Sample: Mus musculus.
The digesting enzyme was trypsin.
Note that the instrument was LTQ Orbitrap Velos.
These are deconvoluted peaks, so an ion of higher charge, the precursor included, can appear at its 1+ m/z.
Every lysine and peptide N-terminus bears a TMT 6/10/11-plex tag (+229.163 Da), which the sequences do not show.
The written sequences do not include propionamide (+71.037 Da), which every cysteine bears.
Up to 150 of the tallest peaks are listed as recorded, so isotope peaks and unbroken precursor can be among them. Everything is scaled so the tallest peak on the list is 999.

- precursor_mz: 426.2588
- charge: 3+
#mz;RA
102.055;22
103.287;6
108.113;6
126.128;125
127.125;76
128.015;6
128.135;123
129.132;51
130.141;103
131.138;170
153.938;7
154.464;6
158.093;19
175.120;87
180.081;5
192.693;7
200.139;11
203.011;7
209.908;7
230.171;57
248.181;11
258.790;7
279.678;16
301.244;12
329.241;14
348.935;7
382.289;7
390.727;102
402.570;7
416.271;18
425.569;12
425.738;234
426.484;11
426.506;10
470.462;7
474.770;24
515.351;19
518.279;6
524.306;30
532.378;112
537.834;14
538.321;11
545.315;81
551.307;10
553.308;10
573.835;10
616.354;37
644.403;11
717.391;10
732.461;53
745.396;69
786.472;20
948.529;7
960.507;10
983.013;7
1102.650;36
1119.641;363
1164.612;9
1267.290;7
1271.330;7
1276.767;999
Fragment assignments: 102.055: imm(E), 126.128: reporter, 127.125: reporter, 128.135: reporter, 129.132: reporter, 130.141: reporter, 131.138: reporter, 158.093: y1-NH3, 175.120: y1, 230.171: cleaved tag, 301.244: a1, 329.241: b1, 416.271: b2, 474.770: y6^2, 515.351: y2-NH3, 532.378: y2, 545.315: b3, 616.354: b4, 732.461: y4, 745.396: b5, 948.529: y6, 1102.650: b6, 1276.767: p
Sequences that fit:
  VSEAEKR 0.99
Mods: only the fixed ones; Calculated mass: 1275.7552 Da; Intensity explained: 69%